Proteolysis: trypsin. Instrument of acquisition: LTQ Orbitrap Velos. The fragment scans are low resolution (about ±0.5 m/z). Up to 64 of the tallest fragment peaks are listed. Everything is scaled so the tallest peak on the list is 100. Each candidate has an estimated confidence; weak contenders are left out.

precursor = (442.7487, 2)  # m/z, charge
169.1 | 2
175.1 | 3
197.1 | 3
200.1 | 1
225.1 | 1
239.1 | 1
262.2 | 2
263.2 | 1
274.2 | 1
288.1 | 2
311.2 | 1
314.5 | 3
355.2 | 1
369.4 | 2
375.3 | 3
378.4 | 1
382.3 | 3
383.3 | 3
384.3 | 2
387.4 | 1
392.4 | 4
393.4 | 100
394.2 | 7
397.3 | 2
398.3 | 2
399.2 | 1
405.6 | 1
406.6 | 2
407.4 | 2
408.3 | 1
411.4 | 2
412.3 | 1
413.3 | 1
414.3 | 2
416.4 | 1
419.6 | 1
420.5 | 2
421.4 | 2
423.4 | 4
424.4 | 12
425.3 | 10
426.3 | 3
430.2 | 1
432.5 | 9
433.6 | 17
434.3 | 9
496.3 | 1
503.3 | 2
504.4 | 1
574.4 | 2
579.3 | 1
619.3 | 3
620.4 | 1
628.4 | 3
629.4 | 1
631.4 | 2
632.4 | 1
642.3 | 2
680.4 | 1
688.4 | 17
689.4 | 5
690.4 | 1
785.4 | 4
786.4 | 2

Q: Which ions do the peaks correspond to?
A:
y1 +R 175.1
y3 +LS 375.3
y4 +Q 503.3
y7 +GGA 688.4
y8 +P 785.4
y8++ 393.4
b2 +VP 197.1
b5 +GGA 382.3
prec-H2O++ 433.6
y7 isotope 689.4
y8 isotope 786.4

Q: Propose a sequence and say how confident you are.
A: VPGGAQLSR
Estimated probability: 0.99

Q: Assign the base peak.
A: m/z: 393.4 | Ion: y8++ | Description: the last 8 residues (PGGAQLSR), charge 2+

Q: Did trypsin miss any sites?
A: No site was missed.

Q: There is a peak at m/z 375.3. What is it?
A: mz=375.3; ion=y3; description=the last 3 residues (LSR), charge 1+

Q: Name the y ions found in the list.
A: y1, y3, y4, y7 and y8.